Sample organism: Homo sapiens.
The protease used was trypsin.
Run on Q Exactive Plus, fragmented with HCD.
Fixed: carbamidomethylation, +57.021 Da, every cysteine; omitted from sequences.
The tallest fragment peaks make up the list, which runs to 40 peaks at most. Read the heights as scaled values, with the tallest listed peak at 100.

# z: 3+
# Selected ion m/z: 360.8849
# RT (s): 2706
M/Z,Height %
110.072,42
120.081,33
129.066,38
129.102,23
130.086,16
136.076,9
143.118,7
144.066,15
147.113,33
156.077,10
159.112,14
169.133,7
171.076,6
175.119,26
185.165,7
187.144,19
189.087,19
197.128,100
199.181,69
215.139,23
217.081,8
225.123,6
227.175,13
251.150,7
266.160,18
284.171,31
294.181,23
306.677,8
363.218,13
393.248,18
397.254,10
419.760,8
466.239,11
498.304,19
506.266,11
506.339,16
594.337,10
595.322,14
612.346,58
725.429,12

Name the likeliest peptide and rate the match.
EILINTLHK
Chance of being right: 99%
Lower-ranked matches: none close

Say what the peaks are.
y1 (147.113), y2 (284.171), y3 (397.254), y4 (498.304), y5 (612.346), y5²⁺ (306.677), y6 (725.429), y6²⁺ (363.218), y7²⁺ (419.760), y1-H2O (129.102), y1-NH3 (130.086), y2-H2O (266.160), y5-H2O (594.337), y5-NH3 (595.322), b2-H2O (225.123), a2 (215.139), int. NTLH (466.239), imm(H) (110.072)

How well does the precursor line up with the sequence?
Calc. m/z 360.8852, error -0.9 ppm.

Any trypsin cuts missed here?
No site was missed.